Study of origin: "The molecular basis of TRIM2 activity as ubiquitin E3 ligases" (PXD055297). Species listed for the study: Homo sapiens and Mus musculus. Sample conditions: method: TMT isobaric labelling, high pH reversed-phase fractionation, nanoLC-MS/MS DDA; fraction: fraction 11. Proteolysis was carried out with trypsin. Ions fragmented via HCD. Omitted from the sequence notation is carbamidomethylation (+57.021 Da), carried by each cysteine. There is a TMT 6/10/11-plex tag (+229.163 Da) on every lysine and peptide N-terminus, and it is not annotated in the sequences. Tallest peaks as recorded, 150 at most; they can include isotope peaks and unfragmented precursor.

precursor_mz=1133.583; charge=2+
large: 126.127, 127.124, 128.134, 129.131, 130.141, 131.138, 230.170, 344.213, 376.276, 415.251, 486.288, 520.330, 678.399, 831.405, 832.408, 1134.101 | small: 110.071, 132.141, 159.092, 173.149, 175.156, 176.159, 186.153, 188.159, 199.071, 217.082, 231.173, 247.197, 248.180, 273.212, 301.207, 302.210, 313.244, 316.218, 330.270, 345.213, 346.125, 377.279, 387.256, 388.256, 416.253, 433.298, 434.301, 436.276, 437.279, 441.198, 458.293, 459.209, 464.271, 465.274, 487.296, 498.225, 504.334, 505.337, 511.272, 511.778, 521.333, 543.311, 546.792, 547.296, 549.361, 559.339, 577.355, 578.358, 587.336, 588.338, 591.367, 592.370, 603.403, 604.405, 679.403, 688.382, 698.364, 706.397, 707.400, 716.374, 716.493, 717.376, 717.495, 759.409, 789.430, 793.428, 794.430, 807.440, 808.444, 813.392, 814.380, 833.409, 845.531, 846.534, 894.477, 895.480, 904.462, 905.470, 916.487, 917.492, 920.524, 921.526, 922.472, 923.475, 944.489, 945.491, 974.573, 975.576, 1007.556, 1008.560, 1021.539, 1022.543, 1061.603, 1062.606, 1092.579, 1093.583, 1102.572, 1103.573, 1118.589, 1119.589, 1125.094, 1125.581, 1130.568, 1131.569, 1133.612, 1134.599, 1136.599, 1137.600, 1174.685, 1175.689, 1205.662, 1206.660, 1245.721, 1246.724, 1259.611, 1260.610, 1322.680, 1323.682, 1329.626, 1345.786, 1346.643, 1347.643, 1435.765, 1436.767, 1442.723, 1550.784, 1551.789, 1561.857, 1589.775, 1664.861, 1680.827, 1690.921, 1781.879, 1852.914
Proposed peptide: NAATEDLWESLESASGK (99%)
Molecular formula: C92[13C]8H158N22[15N]2O35
Intensity explained: 66%
Backbone bonds with an ion: 16 of 16
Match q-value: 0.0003
Protein: Puromycin-sensitive aminopeptidase (Npepps, Q11011)
Residues: 473-489
Protein's organism: Mus musculus
Order not fixed by the main ion series: none
Annotated peaks:
376.276 → y1+
433.298 → y2+
520.330 → y3+
591.367 → y4+
678.399 → y5+
807.440 → y6+
920.524 → y7+
1007.556 → y8+
1136.599 → y9+
1322.680 → y10+
1435.765 → y11+
1550.784 → y12+
344.213 → b1+
415.251 → b2+
486.288 → b3+
587.336 → b4+
716.374 → b5+
831.405 → b6+
944.489 → b7+
1130.568 → b8+
1259.611 → b9+
1346.643 → b10+
789.430 → y6-H2O+
1118.589 → y9-H2O+
698.364 → b5-H2O+
813.392 → b6-H2O+
814.380 → b6-NH3+
1329.626 → b10-NH3+
316.218 → a1+
387.256 → a2+
458.293 → a3+
559.339 → a4+
688.382 → a5+
1102.572 → a8+
199.071 → internal ES-H2O
217.082 → internal ES
346.125 → internal TED
459.209 → internal TEDL
159.092 → immonium W
230.170 → cleaved tag
126.127 → reporter ion
127.124 → reporter ion
128.134 → reporter ion
129.131 → reporter ion
130.141 → reporter ion
131.138 → reporter ion
132.141 → reporter ion M+1
231.173 → cleaved tag M+1
345.213 → b1+ M+1
377.279 → y1+ M+1
388.256 → a2+ M+1
416.253 → b2+ M+1
434.301 → y2+ M+1
487.296 → b3+ M+1
521.333 → y3+ M+1
588.338 → b4+ M+1
592.370 → y4+ M+1
679.403 → y5+ M+1
717.376 → b5+ M+1
808.444 → y6+ M+1
832.408 → b6+ M+1
833.409 → b6+ M+2
921.526 → y7+ M+1
945.491 → b7+ M+1
1008.560 → y8+ M+1
1103.573 → a8+ M+1
1119.589 → y9-H2O+ M+1
1131.569 → b8+ M+1
1137.600 → y9+ M+1
1260.610 → b9+ M+1
1323.682 → y10+ M+1